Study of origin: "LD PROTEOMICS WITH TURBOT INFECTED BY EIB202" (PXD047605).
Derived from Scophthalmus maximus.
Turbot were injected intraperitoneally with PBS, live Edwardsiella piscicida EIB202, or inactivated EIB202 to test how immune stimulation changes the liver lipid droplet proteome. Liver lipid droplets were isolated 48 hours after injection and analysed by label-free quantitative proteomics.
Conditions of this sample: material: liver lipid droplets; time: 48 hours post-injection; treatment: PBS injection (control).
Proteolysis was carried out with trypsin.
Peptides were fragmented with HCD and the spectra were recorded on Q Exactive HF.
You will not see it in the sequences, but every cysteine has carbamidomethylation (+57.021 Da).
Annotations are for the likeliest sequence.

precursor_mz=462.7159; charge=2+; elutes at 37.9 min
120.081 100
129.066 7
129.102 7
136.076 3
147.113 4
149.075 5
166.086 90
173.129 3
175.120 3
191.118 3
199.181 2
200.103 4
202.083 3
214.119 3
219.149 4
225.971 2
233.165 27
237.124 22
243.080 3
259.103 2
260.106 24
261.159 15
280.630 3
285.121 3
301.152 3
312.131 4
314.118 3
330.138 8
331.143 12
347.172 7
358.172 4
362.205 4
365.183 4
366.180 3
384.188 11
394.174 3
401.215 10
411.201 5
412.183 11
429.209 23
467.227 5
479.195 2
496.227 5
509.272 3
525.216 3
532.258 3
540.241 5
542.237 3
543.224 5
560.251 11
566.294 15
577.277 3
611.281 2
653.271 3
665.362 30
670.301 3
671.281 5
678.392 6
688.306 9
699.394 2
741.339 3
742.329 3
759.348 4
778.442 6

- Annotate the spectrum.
  y(1)+ at 166.086, y(2)+ at 237.124, y(3)+ at 365.183, y(4)+ at 496.227, b(2)+ at 129.066, b(4)+ at 330.138, b(5)+ at 429.209, b(6)+ at 560.251, b(7)+ at 688.306, b(8)+ at 759.348, y(3)-H2O+ at 347.172, y(4)-NH3+ at 479.195, b(4)-H2O+ at 312.131, b(5)-H2O+ at 411.201, b(5)-NH3+ at 412.183, b(6)-H2O+ at 542.237, b(6)-NH3+ at 543.224, b(7)-H2O+ at 670.301, b(7)-NH3+ at 671.281, b(8)-H2O+ at 741.339, a(5)+ at 401.215, a(6)+ at 532.258, int(QA) at 200.103, int(SN) at 202.083, int(NV) at 214.119, int(GSN) at 259.103, int(MQ) at 260.106, int(SNV) at 301.152, int(MQA) at 331.143, int(GSNV) at 358.172, imm F at 120.081

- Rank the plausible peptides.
  AGSNVMQAF - 0.99

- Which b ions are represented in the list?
  b2, b4, b5, b6, b7 and b8.

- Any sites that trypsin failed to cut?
  Count: 0.